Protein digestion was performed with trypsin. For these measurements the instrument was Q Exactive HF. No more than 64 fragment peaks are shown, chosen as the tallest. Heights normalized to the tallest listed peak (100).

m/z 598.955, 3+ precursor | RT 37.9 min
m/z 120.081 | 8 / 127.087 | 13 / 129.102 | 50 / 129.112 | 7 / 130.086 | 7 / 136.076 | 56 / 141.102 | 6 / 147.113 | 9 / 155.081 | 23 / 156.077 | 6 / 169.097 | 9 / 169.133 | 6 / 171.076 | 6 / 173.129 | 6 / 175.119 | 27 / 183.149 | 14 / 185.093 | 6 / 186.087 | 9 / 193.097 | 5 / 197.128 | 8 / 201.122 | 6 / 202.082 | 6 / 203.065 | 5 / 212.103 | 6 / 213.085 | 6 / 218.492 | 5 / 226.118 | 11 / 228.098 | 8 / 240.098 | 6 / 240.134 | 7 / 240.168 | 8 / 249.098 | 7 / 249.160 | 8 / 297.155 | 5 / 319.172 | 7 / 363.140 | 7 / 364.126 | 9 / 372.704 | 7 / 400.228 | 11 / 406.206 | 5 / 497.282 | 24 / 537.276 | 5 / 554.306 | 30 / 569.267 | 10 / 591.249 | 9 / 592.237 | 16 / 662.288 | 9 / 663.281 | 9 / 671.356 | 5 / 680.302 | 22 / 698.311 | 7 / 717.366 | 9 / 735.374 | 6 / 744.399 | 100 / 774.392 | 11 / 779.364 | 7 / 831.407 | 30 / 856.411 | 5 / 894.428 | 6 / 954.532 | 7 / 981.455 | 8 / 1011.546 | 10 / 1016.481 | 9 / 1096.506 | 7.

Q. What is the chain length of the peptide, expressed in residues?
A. A total of 18 residues.

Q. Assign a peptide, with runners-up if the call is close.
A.
  QHDLDAVGQGGYGPGPAR	0.99

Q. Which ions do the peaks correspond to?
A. [(127.09, "internal GP-CO"), (129.11, "imm R"), (136.08, "imm Y"), (141.10, "internal PA-CO"), (155.08, "internal GP"), (169.10, "internal PA"), (175.12, "y1"), (186.09, "internal GQ"), (212.10, "internal GPG"), (226.12, "internal GPA"), (249.10, "b2-NH3"), (363.14, "b3-H2O"), (364.13, "b3-NH3"), (400.23, "y4"), (497.28, "y5"), (537.28, "y6-NH3"), (554.31, "y6"), (591.25, "b5-H2O"), (592.24, "b5-NH3"), (662.29, "b6-H2O"), (663.28, "b6-NH3"), (680.30, "b6"), (698.31, "b14^2"), (717.37, "y7"), (774.39, "y8"), (779.36, "b7"), (831.41, "y9"), (1016.48, "y11")]

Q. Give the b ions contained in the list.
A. b6, b7 and b14.

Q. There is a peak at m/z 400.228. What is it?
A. The peak at m/z 400.228 is assigned to y4, which represents the last 4 residues (GPAR), charge 1+.

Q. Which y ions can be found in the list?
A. y1, y4, y5, y6, y7, y8, y9 and y11.

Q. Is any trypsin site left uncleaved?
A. No.